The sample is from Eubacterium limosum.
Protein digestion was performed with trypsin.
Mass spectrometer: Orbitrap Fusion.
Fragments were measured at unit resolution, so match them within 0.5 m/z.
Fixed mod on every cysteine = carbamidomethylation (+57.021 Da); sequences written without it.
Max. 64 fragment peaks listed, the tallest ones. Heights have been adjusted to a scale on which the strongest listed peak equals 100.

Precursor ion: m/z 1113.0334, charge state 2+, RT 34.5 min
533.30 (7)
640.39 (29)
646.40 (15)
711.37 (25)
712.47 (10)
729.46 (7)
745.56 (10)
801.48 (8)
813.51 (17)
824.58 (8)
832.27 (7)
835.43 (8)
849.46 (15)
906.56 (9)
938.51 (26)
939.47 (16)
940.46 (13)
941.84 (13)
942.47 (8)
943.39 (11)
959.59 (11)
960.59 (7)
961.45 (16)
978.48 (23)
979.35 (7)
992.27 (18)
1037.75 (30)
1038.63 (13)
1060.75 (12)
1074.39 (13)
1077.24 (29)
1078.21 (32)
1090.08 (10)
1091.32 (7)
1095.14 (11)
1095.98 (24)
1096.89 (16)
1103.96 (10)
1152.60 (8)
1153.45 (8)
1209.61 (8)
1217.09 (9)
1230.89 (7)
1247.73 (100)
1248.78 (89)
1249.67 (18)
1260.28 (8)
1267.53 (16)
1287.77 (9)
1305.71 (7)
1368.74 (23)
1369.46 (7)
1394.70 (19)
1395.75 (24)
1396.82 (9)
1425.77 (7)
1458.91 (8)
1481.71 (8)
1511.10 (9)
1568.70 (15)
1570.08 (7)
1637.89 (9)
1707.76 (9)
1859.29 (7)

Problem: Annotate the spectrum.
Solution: y6 = 640.39; y7 = 711.37; y7 M+1 = 712.47; b7-H2O = 813.51; y8 = 824.58; y9 = 938.51; y9 M+1 = 939.47; b8-NH3 = 961.45; b8 = 978.48; b8 M+1 = 979.35; y18++ = 992.27; y10 = 1037.75; y10 M+1 = 1038.63; precursor-H2O++ = 1103.96; y12 = 1247.73; y12 M+1 = 1248.78; b11 = 1287.77; y13 = 1394.70

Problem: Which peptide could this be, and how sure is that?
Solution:
  EITEENDFPIVNLASGEYGK, 99%

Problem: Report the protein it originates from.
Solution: UPF0246 protein B2M23_13140 (B2M23_13140, A0AAC9QVD1), residues 148 to 167.

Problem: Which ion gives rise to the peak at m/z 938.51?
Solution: m/z 938.51 = y9; the last 9 residues (NLASGEYGK), charge 1+.